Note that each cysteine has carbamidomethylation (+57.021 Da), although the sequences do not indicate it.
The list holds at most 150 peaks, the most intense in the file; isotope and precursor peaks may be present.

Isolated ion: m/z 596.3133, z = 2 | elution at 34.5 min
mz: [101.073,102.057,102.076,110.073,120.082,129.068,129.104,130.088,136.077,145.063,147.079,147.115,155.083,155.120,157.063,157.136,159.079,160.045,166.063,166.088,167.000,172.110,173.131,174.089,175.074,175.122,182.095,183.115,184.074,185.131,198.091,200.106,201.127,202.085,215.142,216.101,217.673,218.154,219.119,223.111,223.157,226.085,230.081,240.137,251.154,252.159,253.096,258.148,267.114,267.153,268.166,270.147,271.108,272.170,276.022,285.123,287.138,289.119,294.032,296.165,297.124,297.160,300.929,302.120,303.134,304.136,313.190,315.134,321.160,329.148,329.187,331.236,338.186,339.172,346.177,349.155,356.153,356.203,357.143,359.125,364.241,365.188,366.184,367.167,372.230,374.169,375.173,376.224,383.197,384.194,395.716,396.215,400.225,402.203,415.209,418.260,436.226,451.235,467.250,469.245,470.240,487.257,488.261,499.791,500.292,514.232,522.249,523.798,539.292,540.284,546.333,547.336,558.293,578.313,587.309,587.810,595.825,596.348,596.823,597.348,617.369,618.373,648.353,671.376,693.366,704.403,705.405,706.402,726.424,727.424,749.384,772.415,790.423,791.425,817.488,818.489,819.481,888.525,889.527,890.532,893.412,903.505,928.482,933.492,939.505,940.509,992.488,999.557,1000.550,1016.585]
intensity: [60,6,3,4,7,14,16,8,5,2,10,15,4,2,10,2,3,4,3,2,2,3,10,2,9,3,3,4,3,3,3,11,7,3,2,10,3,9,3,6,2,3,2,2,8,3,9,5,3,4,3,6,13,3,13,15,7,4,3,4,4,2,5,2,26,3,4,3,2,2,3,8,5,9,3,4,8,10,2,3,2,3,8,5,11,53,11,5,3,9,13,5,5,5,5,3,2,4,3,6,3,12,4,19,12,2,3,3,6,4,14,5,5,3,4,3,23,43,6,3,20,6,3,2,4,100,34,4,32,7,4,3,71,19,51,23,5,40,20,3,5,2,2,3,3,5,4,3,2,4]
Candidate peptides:
- GGSSLPGM[Oxidation]ITQK	secure, 98%
Theoretical neutral mass: 1190.5965 Da | Share of listed intensity explained: 25% | Bond coverage: 7 of 11 | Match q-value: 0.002 | Organism: Carnobacterium maltaromaticum
Annotated peaks: 101.073 (imm. Q), 102.076 (imm. Q isotope), 129.104 (y1-H2O), 130.088 (y1-NH3), 147.115 (y1), 174.089 (a3), 184.074 (b3-H2O), 202.085 (b3), 258.148 (y2-NH3), 271.108 (b4-H2O), 289.119 (b4), 338.186 (y6-H2O^2+), 376.224 (y3), 384.194 (b5-H2O), 395.716 (y7^2+), 396.215 (y7^2+ isotope), 402.203 (b5), 487.257 (y9-NH3^2+), 539.292 (y10^2+), 587.309 (precursor-H2O^2+), 587.810 (precursor-H2O^2+ isotope), 693.366 (y6), 726.424 (y7-CH4SO), 727.424 (y7-CH4SO isotope), 772.415 (y7-H2O), 790.423 (y7), 791.425 (y7 isotope), 903.505 (y8)
Probably mixed in: SSQAISASQLAK (2+, m/z 595.83): 175.074 (b2), 218.154 (y2), 303.134 (b3), 331.236 (y3), 546.333 (y5), 617.369 (y6), 704.403 (y7), 817.488 (y8), 888.525 (y9), 1016.585 (y10)

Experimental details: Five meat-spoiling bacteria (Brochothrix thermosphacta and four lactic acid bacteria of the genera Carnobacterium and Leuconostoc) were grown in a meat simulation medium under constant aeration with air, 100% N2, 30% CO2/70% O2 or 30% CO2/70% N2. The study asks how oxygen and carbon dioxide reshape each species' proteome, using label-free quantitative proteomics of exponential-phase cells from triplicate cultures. Experimental condition: material: bacterial cells; medium: meat simulation medium; time: exponential growth phase. Protease used: trypsin. The fragmentation method was HCD, and the measurements were made on Q Exactive HF-X.